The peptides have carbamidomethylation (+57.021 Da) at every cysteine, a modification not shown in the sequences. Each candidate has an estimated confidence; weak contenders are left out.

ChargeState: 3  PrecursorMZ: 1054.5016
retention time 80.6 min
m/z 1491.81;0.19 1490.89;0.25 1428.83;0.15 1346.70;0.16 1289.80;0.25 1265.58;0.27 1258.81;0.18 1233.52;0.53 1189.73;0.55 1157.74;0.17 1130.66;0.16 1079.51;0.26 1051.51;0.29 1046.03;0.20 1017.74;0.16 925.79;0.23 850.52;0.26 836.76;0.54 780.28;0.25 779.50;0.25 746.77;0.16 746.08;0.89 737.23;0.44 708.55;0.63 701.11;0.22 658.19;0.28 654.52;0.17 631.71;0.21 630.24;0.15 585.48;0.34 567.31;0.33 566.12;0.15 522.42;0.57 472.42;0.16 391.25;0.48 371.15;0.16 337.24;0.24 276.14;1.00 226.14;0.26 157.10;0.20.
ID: AQHPPQTASVLQGLNEPQWNDAAWMDTR [0.99]
Modified residues: none
Molecular formula: C137H205N41O44S
Calculated mass: 3160.4785 Da
Error: +1.4 ppm
Cleavages seen: 14 of 27
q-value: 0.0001
Protein: 1,4-alpha-glucan branching enzyme GlgB (glgB, A0A1S1PA53)
Location: 263-290
Species: Methylorubrum extorquens
Order taken from the database: A1-H3, P4-V10, G13-L14, N15-E16, P17-Q18, N20-D21, T27-R28
Peak labels: {"y_2": 276.14, "y_3": 391.25, "y_4": 522.42, "y_5": 708.55, "y_6": 779.50, "y_7": 850.52, "y_9": 1079.51, "y_10": 1265.58, "y_12": 1490.89, "y_12²⁺": 746.08, "b_3": 337.24, "b_10": 1017.74, "b_11": 1130.66, "b_11²⁺": 566.12, "b_12": 1258.81, "b_12²⁺": 630.24, "b_14": 1428.83, "b_16²⁺": 836.76, "y_1-H2O": 157.10, "y_12 isotope": 1491.81}

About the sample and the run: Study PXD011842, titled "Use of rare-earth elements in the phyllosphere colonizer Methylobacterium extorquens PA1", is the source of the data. The analysed material came from Methylorubrum extorquens PA1. Sample details: strain: PA1; material: bacterial cells. Peptides were produced with trypsin as the protease. Recorded with HCD fragmentation (instrument: Orbitrap Fusion). Fragment m/z values are accurate only to about 0.5.